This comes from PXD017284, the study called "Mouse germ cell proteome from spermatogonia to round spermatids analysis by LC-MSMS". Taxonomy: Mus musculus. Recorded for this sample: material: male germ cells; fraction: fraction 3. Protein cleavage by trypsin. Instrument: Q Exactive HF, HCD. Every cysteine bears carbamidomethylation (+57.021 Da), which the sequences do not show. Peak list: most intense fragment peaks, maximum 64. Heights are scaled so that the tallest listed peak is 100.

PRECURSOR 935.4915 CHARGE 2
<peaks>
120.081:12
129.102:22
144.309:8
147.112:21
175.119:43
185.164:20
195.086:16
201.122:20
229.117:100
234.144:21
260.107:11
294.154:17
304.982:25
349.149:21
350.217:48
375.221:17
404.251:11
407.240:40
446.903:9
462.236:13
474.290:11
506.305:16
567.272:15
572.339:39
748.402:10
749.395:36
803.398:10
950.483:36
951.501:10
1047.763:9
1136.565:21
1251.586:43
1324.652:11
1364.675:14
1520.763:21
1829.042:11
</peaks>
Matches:
- VIHGVIN(+0.98)SFVHVEQYK (99%)
PTMs: deamidation on N7; Chemical formula: C87H132N22O24; Mass error: -5.4 ppm; Matched intensity: 39%; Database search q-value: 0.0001; Protein match: Cullin-2 (Cul2, Q9D4H8); Protein's organism: Mus musculus; Measured neutral mass: 1868.968 Da; Stretches of unproven order: V1-H3, S8-V10, H11-V12, E13-Y15
Peak identities: 350.217 b3 | 1251.586 y10 | 407.240 b4 | 129.102 y1-H2O | 1136.565 y9 | 1520.763 y13 | 147.112 y1 | 185.164 a2 | 294.154 internal HGV | 506.305 b5 | 567.272 y4 | 1364.675 y11 | 120.081 Imm-F | 803.398 y6